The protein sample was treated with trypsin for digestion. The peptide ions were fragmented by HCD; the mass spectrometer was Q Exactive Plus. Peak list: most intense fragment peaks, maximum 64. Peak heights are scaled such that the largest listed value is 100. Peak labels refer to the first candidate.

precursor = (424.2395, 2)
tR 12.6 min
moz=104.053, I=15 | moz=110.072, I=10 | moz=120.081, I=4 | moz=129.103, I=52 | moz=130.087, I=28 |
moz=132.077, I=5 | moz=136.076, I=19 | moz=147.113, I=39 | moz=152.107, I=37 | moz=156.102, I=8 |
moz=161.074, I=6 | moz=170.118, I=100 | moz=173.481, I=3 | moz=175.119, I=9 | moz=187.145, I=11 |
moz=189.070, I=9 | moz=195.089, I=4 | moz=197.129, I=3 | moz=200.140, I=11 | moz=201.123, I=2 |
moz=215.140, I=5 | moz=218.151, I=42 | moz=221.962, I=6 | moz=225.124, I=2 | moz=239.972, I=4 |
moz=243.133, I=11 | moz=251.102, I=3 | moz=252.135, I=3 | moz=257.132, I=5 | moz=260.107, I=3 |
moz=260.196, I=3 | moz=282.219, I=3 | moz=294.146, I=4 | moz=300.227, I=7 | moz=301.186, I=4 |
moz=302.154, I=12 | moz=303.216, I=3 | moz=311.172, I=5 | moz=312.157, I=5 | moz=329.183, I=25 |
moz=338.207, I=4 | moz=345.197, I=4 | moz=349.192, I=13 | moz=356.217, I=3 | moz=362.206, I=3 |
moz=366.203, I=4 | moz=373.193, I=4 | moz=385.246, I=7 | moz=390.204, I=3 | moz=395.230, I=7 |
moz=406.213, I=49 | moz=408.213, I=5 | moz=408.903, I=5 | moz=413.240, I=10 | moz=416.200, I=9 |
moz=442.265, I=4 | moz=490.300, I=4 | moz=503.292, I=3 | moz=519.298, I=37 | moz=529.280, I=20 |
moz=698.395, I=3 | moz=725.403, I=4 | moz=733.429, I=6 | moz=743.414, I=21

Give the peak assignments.
  147.11 y(1) +K
  218.15 y(2) +A
  349.19 y(3) +M
  406.21 y(4) +G
  519.30 y(5) +L
  733.43 y(6) +K[hydroxyisobutyryl]
  329.18 b(2) +NK[hydroxyisobutyryl]
  442.27 b(3) +L
  129.10 y(1)-H2O
  130.09 y(1)-NH3
  200.14 y(2)-H2O
  201.12 y(2)-NH3
  311.17 b(2)-H2O
  312.16 b(2)-NH3
  301.19 a(2)
  260.11 int GMA
  302.15 int LGM
  373.19 int LGMA
  385.25 int K[hydroxyisobutyryl]LG
  104.05 M immonium

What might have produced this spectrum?
1. NK[hydroxyisobutyryl]LGMAK - 90%

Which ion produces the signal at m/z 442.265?
m/z 442.265 is identified as b(3), representing the first 3 residues (NKL), charge 1+.

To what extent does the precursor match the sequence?
The calculated m/z equals 424.2389; accordingly, the error equals +1.3 ppm.